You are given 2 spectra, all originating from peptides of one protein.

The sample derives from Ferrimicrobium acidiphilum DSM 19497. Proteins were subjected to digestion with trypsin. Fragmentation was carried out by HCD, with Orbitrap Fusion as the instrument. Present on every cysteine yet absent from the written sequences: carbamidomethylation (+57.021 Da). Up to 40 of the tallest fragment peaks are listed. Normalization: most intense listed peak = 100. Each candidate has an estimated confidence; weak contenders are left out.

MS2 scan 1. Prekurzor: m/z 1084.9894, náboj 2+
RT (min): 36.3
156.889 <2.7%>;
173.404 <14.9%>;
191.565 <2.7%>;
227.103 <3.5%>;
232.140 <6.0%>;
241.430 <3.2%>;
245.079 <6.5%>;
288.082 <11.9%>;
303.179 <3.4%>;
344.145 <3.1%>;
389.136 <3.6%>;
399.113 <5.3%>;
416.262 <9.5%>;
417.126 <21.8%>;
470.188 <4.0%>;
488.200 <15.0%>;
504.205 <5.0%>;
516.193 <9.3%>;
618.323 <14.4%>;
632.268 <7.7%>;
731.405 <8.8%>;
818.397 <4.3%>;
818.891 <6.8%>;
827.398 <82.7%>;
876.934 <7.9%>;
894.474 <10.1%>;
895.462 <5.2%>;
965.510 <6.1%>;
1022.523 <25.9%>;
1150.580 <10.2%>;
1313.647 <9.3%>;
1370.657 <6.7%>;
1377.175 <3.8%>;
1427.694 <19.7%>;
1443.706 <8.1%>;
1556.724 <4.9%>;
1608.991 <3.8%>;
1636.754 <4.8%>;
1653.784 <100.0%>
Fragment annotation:
* 232.14 = y2
* 303.18 = y3
* 416.26 = y4
* 618.32 = y6
* 731.41 = y7
* 894.47 = y8
* 965.51 = y9
* 1022.52 = y10
* 1150.58 = y11
* 1313.65 = y12
* 1370.66 = y13
* 1427.69 = y14
* 1556.72 = y15
* 1653.78 = y16
* 827.40 = y16^2
* 876.93 = y17^2
* 288.08 = b3
* 417.13 = b4
* 516.19 = b5
* 1636.75 = y16-NH3
* 818.40 = y16-H2O^2
* 818.89 = y16-NH3^2
* 399.11 = b4-H2O
* 488.20 = a5
* 227.10 = int. PE
* 245.08 = int. DE
* 344.15 = int. DEV
* 632.27 = int. PEGGYQ
Top hit: N(+0.98)GDEVPEGGYQGAYISDLAGR
Reliability: good, 95%

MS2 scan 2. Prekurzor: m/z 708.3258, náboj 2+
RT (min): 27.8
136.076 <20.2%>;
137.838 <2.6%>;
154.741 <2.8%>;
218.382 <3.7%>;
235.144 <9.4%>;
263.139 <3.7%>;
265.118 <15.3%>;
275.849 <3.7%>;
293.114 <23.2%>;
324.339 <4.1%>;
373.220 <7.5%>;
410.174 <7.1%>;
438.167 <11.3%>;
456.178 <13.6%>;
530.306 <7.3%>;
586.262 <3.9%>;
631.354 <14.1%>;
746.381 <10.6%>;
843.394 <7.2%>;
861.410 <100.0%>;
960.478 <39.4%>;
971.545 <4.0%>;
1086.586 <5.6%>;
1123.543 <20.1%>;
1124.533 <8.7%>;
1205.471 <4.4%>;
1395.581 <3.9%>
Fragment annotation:
* 530.31 = y5
* 631.35 = y6
* 746.38 = y7
* 861.41 = y8
* 960.48 = y9
* 1123.54 = y10
* 293.11 = b2
* 456.18 = b3
* 843.39 = y8-H2O
* 438.17 = b3-H2O
* 265.12 = a2
* 235.14 = int. YV-CO
* 263.14 = int. YV
* 136.08 = imm Y
Top hit: EYYVN(+0.98)DTGGQIR
Reliability: firm, 99%

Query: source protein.
Arginine--tRNA ligase (argS, A0A0D8FYN6).

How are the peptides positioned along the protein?
EYYVNDTGGQIR (164-175), NGDEVPEGGYQGAYISDLAGR (186-206).

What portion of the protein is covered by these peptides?
Covered residues: 33/540 (6%).